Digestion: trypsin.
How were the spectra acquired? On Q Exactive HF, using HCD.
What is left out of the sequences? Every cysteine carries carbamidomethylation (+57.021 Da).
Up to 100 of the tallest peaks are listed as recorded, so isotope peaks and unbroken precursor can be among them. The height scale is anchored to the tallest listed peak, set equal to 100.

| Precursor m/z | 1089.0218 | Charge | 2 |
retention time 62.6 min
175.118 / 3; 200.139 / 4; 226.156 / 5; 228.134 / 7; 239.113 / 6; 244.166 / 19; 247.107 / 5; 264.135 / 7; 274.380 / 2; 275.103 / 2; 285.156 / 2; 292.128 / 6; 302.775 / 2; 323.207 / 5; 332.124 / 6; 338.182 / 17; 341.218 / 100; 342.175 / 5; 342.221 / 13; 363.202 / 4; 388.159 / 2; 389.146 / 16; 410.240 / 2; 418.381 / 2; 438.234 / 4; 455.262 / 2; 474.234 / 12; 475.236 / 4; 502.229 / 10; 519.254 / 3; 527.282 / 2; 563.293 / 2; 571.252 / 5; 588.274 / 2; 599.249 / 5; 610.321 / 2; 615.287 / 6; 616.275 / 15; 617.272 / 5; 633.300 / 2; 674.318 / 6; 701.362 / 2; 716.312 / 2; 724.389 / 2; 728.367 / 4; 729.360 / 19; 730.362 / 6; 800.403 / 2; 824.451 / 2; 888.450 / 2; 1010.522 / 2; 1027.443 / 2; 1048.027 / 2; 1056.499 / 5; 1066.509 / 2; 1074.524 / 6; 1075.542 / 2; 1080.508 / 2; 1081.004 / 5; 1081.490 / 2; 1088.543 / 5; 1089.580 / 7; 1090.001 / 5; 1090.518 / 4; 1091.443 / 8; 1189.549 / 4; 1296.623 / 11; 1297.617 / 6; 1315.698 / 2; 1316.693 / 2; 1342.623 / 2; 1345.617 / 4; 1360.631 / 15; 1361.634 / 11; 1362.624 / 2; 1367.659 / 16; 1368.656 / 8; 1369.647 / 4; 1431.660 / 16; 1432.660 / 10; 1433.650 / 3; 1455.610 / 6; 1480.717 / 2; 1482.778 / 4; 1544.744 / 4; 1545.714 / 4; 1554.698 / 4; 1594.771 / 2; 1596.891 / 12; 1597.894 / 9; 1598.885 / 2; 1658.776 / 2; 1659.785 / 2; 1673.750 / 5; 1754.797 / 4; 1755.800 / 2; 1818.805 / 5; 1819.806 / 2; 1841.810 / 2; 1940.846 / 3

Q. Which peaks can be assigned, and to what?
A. 200.139 int(LN-CO), 226.156 y2-H2O, 228.134 int(LN), 244.166 y2, 264.135 a2, 275.103 b2-NH3, 285.156 int(GLN), 292.128 b2, 323.207 y3-H2O, 332.124 b3-NH3, 341.218 y3, 342.175 int(GGLN), 342.221 y3 iso1, 388.159 b4-H2O, 389.146 b4-NH3, 438.234 y4-H2O, 502.229 b5-NH3, 519.254 b5, 527.282 y5, 610.321 y6-CH4SO, 615.287 b6-H2O, 616.275 b6-NH3, 633.300 b6, 674.318 y6, 728.367 b7-H2O, 729.360 b7-NH3, 730.362 b7-NH3 iso1, 824.451 y8-CH4SO, 888.450 y8, 1074.524 y9, 1189.549 y10, 1296.623 y12-CH4SO, 1297.617 y12-CH4SO iso1, 1342.623 y12-H2O, 1360.631 y12, 1361.634 y12 iso1, 1367.659 y13-CH4SO, 1368.656 y13-CH4SO iso1, 1431.660 y13, 1432.660 y13 iso1, 1544.744 y14, 1658.776 y15, 1659.785 y15 iso1, 1818.805 b17-H2O, 1819.806 b17-H2O iso1

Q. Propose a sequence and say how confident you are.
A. {"QYGGLNIAGNDWTIM[Oxidation]ADPPK": "almost certain"}

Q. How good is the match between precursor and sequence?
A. The calculated m/z is 1089.0202, so the error is +1.4 ppm.